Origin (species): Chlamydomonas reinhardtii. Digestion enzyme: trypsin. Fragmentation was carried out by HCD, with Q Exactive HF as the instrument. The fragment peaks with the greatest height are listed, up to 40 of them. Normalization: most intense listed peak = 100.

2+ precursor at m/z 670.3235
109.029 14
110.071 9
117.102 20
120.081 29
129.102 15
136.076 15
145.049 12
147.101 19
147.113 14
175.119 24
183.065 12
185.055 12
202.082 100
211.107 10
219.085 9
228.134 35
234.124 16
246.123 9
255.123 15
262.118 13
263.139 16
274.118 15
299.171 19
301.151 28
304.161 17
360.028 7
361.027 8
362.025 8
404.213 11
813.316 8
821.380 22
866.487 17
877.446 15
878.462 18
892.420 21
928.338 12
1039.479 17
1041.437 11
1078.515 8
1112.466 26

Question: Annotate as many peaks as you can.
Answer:
120.081 immonium F
129.102 y1-H2O
147.113 y1
185.055 b2-NH3
202.082 b2
301.151 b3
404.213 y4
821.380 y8
892.420 y9
1039.479 y10

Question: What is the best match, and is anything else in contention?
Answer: SNVFAGC[+57.0215]SLAADK
Confidence: 99%
Likely interfering peptide: VQALDFSC[+57.0215]DER, charge 2, m/z 670.30; its peaks: y1 175.119, b2 228.134, b3 299.171, y2 304.161, y6 813.316, y8 1041.437, y9 1112.466